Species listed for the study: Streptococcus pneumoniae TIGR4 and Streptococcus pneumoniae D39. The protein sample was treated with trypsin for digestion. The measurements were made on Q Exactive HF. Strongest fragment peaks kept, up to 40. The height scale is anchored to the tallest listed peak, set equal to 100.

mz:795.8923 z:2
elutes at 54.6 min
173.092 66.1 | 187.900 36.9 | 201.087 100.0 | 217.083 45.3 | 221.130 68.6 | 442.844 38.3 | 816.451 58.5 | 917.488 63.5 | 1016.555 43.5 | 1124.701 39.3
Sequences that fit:
1. AEADTSVTLGNHTFK | good, 90%
Modified residues: none
Molecular formula: C68H107N19O25
Theoretical neutral mass: 1589.7686 Da
Protein match: GMP reductase (guaC, Q04K71)
Taxon: Streptococcus pneumoniae
Residues the ladder does not order: A1-E2, A3-S6, L9-K15
Peak identities: a2 = 173.092 | b2 = 201.087 | internal DT = 217.083 | y7 = 816.451 | y8 = 917.488 | y9 = 1016.555